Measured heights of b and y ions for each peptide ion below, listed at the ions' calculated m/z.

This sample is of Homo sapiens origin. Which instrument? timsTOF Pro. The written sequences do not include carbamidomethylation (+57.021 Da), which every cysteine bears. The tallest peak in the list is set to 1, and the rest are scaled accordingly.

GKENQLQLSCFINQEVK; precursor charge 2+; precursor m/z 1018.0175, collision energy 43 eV
1478.7672|0.25 y12
1237.6245|0.25 y10
1124.5405|0.15 y9
1037.5084|0.14 y8
998.5266|0.12 b9
911.4945|0.81 b8
877.4778|0.12 y7
798.4105|0.27 b7
670.3519|0.56 b6
617.3253|0.33 y5
557.2678|0.98 b5
503.2824|0.26 y4
429.2092|1.00 b4
315.1663|0.49 b3

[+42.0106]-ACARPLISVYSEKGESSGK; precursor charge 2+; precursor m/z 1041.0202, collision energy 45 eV
1389.6831|0.11 b12
1071.4952|0.11 y10
911.4767|0.40 b8
908.4319|0.13 y9
824.4447|0.14 b7
692.3574|0.51 y7
564.2624|0.33 y6
501.2238|0.48 b4
378.1983|1.00 y4

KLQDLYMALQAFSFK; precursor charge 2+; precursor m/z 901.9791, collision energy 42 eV
1275.6765|0.35 b11
963.4968|0.16 b8
892.4597|0.16 b7
840.4614|0.35 y7
761.4192|0.63 b6
727.3774|1.00 y6
598.3559|0.32 b5
528.2817|0.69 y4
485.2718|0.82 b4
381.2133|0.87 y3
370.2449|0.48 b3
294.1812|0.85 y2

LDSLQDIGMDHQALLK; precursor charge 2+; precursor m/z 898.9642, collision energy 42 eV
1353.6104|0.12 b12
1240.6354|0.31 y11
1125.6085|0.12 y10
1088.4928|0.13 b10
1012.5244|0.59 y9
955.5030|0.51 y8
842.4254|0.29 b8
824.4625|0.45 y7
785.4039|0.68 b7
709.4355|0.45 y6
672.3199|0.48 b6
572.3766|0.24 y5
557.2930|0.27 b5
444.3181|0.60 y4
429.2344|0.31 b4
373.2809|0.12 y3
316.1503|1.00 b3
260.1969|0.47 y2
229.1183|0.41 b2

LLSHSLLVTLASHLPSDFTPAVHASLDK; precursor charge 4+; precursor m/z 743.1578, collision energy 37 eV
1484.7380|0.06 y14
1354.7422|0.15 b26^2
1260.1788|0.19 y24^2
1235.7358|0.36 b12
1148.7037|0.35 b11
1103.5787|0.21 y21^2
1101.1019|0.23 b21^2
1054.0446|0.26 y20^2
1038.5579|0.14 y10
1017.0569|0.06 b19^2
1003.5208|0.30 y19^2
966.5331|0.23 b18^2
964.5826|0.58 b9
946.9787|0.13 y18^2
937.5101|0.76 y9
892.9989|0.35 b17^2
867.9441|0.13 y16^2
863.5349|0.27 b8
840.4574|0.51 y8
799.4147|0.26 y15^2
791.9694|0.29 b15^2
769.4203|0.41 y7
764.4665|0.48 b7
743.4431|0.33 b14^2
742.8726|0.73 y14^2
694.3463|0.11 y13^2
686.9010|0.41 b13^2
670.3519|0.36 y6
651.3824|0.55 b6
650.8303|0.54 y12^2
618.3715|0.31 b12^2
593.3168|0.16 y11^2
539.3370|0.22 b10^2
538.2984|0.59 b5
533.2930|0.28 y5
519.7825|0.63 y10^2
482.7949|0.31 b9^2
469.2587|1.00 y9^2
462.2558|0.84 y4
451.2664|0.16 b4
420.7323|0.38 y8^2
385.2138|0.33 y7^2
375.2238|0.13 y3
335.6796|0.27 y6^2
314.2074|0.18 b3
262.1397|0.33 y2

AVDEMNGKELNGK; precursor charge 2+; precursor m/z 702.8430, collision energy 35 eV
1087.5088|0.23 b10
990.5037|0.57 y9
974.4247|0.52 b9
859.4632|0.10 y8
745.4203|0.53 y7
560.3038|0.21 y5
546.2228|0.42 b5
415.1823|0.53 b4
318.1772|1.00 y3

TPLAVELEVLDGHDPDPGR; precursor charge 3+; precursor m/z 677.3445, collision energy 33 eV
1306.6022|0.10 y12
1078.4912|0.14 y10
965.4072|0.18 y9
964.9893|0.24 y18^2
952.5350|0.04 b9
916.4629|0.40 y17^2
859.9208|0.44 y16^2
853.4666|0.30 b8
851.4202|0.15 b16^2
850.3802|0.26 y8
824.4023|0.26 y15^2
793.3588|0.16 y7
774.8681|0.24 y14^2
745.3803|0.04 b14^2
724.4240|0.15 b7
710.3468|0.34 y13^2
656.2998|0.37 y6
653.8047|0.15 y12^2
611.3399|0.08 b6
589.2834|0.08 y11^2
541.2729|0.46 y5
539.7493|0.24 y10^2
483.2072|0.18 y9^2
482.2973|0.28 b5
425.6938|0.18 y8^2
397.1830|0.24 y7^2
383.2289|1.00 b4
329.1932|0.91 y3
312.1918|0.20 b3
199.1077|0.18 b2

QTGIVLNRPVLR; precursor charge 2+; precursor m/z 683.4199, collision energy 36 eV
1191.7208|0.26 b11
1136.7262|0.09 y10
1078.6367|0.25 b10
966.6207|0.46 y8
882.5156|0.18 b8
867.5523|0.54 y7
754.4683|0.08 y6
640.4253|0.46 y5
499.2875|0.44 b5
484.3242|1.00 y4
400.2191|0.39 b4
288.2030|0.32 y2
287.1350|0.63 b3
230.1135|0.59 b2

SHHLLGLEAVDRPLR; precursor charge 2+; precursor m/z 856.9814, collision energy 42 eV
1172.6058|0.26 b11
1125.6375|0.24 y10
1057.5789|0.29 b10
955.5320|0.17 y8
887.4734|0.16 b8
826.4894|0.37 y7
758.4308|0.08 b7
755.4523|0.23 y6
656.3839|0.51 y5
588.3253|0.08 b5
541.3569|1.00 y4
475.2412|0.35 b4
385.2558|0.26 y3
362.1571|0.53 b3

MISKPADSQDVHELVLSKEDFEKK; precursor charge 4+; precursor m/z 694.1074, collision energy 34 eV
1222.6677|0.46 y10
1157.5817|0.58 y20^2
1123.5994|0.64 y9
1109.0553|0.14 y19^2
1073.5367|0.46 y18^2
1073.4932|0.30 b10
923.4833|0.30 y7
825.9114|0.99 b15^2
801.4303|0.38 y13^2
795.3883|0.58 y6
776.3772|0.36 b14^2
743.3756|0.76 b7
719.8352|0.74 b13^2
668.3796|0.59 y11^2
666.3457|0.16 y5
551.3188|0.15 y4
537.2502|0.32 b10^2
505.7613|0.81 y8^2
275.2078|0.69 y2
245.1318|1.00 b2

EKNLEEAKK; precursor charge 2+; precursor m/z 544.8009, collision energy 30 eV
942.4891|0.27 b8
831.4570|1.00 y7
743.3570|0.14 b6
717.4141|0.55 y6
614.3144|0.12 b5
604.3301|0.57 y5
485.2718|0.69 b4
475.2875|0.54 y4
372.1878|0.67 b3
346.2449|0.67 y3
258.1448|0.12 b2

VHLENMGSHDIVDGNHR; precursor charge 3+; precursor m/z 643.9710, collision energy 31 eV
1233.5681|0.29 b11
1206.5610|0.06 y11
1149.5396|0.14 y10
1062.5076|0.17 y9
925.4486|0.55 y8
915.9186|0.29 y16^2
868.3982|0.23 b8
847.3892|0.70 y15^2
810.4217|0.40 y7
790.8472|0.77 y14^2
781.3661|0.26 b7
726.3259|0.32 y13^2
724.3447|0.36 b6
724.3354|0.42 b13^2
697.3376|0.90 y6
669.3044|0.25 y12^2
666.8219|0.07 b12^2
617.2877|0.55 b11^2
603.7842|0.55 y11^2
598.2692|0.65 y5
593.3042|0.17 b5
560.7457|0.89 b10^2
531.7574|1.00 y9^2
503.2322|0.39 b9^2
483.2422|0.14 y4
479.2613|0.27 b4
426.2208|0.14 y3
350.2187|0.93 b3
312.1779|0.30 y2
237.1346|0.35 b2